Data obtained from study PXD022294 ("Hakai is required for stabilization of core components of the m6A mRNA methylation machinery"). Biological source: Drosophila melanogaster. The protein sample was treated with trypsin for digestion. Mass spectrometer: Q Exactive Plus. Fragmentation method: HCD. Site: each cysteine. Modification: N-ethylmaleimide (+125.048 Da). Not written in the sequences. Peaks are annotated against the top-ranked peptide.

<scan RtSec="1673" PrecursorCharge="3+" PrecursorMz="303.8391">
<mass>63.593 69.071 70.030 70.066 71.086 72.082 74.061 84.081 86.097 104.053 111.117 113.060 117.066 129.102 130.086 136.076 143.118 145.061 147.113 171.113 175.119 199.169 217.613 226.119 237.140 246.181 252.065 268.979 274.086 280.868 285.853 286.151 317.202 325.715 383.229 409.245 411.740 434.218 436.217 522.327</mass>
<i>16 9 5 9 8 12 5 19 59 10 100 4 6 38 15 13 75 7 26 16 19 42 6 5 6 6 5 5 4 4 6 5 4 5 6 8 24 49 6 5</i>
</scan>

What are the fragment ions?
y1+ at 147.113, y1++ at 74.061, y2+ at 246.181, y3+ at 409.245, y4+ at 522.327, y5++ at 325.715, y6++ at 383.229, y7++ at 411.740, b2+ at 145.061, y1-H2O+ at 129.102, y1-NH3+ at 130.086, y5-NH3++ at 317.202, a2+ at 117.066, imm(V) at 72.082, imm(K-NH3) at 84.081, imm(L/I) at 86.097, imm(Y) at 136.076

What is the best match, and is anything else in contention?
#1 SGDKIYVK: confident